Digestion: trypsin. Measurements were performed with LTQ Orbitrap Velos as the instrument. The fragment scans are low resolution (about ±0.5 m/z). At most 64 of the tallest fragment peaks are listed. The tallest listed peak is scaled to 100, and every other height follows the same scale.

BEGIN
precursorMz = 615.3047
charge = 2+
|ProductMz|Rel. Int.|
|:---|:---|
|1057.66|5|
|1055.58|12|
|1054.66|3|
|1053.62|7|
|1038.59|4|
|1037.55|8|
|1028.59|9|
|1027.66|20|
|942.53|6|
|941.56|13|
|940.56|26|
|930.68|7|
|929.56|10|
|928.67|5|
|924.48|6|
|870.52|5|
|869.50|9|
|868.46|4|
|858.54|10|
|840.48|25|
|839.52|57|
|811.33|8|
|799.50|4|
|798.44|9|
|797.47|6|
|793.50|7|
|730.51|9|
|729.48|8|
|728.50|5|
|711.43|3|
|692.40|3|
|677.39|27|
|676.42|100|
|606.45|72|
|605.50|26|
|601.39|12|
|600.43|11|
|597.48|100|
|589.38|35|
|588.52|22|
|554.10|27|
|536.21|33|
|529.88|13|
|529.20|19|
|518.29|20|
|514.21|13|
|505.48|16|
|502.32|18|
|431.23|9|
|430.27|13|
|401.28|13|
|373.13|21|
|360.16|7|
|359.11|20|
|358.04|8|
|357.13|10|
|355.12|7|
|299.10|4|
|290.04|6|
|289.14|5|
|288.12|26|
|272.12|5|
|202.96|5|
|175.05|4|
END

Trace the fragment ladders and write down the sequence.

The precursor is at m/z 615.3047, its charge is 2+, and its neutral mass is 1228.595 Da.

y ions read from the C-terminal end; the starting point is water plus a proton (19.018):
y2 288.12: +269.10 = a gap that fits L/I + R (order open)
y3 401.28: +113.16 = L/I
y4 502.32: +101.04 = T
y5 589.38: +87.06 = S
y6 676.42: +87.04 = S
y7 839.52: +163.10 = Y
y8 940.56: +101.04 = T
y9 1027.66: +87.10 = S
Delta mass, final y ion to intact peptide (MH+): 201.94 = a gap that fits A + M, or D + S, or T + T (order open)

b-ion series, N-terminus onward, starting at 1.007 (a proton):
b2 202.96: +201.95 = a gap that fits A + M, or D + S, or T + T (order open)
b3 290.04: +87.08 = S
b5 554.10: +264.06 = a gap that fits T + Y (order open)
b(n) 1055.58: +501.48 = unidentified residues
From the final b ion to the whole peptide (MH+ minus water): 156.01 = R

From b 1055.58, y 288.12 and the neutral mass: 113.09 = L/I

These steps get as far as {201.95}STYSSTLLR, leaving the gaps open. Any L could be I.

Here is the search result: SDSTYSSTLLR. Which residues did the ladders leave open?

Gap 201.95 -> SD (202.059)
Peptide mass: 1228.594 Da (calculated).

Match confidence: 99%
Fragment ions: 676.42 y6, 606.45 parent-H2O²⁺, 839.52 y7, 589.38 y5, 536.21 b5-H2O, 554.10 b5, 677.39 y6 M+1, 940.56 y8, 288.12 y2, 840.48 y7 M+1, 373.13 b4-H2O, 1027.66 y9, 502.32 y4, 514.21 y9²⁺, 941.56 y8 M+1, 401.28 y3, 1055.58 b10, 1028.59 y9 M+1, 811.33 b8-H2O, 1037.55 b10-H2O, 924.48 b9-H2O, 290.04 b3, 202.96 b2, 272.12 b3-H2O, 1038.59 b10-H2O M+1